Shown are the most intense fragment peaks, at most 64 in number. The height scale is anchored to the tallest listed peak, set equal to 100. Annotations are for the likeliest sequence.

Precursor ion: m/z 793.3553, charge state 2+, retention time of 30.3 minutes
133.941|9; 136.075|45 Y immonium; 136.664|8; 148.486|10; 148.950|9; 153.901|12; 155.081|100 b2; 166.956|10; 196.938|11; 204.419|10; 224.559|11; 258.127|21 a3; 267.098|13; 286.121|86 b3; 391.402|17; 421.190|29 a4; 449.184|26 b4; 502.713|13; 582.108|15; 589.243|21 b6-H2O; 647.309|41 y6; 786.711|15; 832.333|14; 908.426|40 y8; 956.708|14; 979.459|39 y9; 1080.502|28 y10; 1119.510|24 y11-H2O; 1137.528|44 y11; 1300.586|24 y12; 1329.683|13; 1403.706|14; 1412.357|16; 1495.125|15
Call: [Delta:H(2)C(2)]-AGMYGTANFGSNNQK
P(correct): 85%
Modified residues: an acetaldehyde adduct on the N-terminus
Mass error: -1.9 ppm
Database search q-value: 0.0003
Protein: Efflux transporter, RND family, MFP subunit (Fjoh_1267, A5FKH6)
Residues the ladder does not order: A1-G2, N8-F9, G10-K15

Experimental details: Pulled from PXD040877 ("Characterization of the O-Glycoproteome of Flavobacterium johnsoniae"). Sample from Flavobacterium johnsoniae UW101. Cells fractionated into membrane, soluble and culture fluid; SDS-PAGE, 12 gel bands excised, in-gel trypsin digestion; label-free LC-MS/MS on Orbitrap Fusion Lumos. Proteolysis: trypsin. What were the spectra measured on? Orbitrap Fusion Lumos.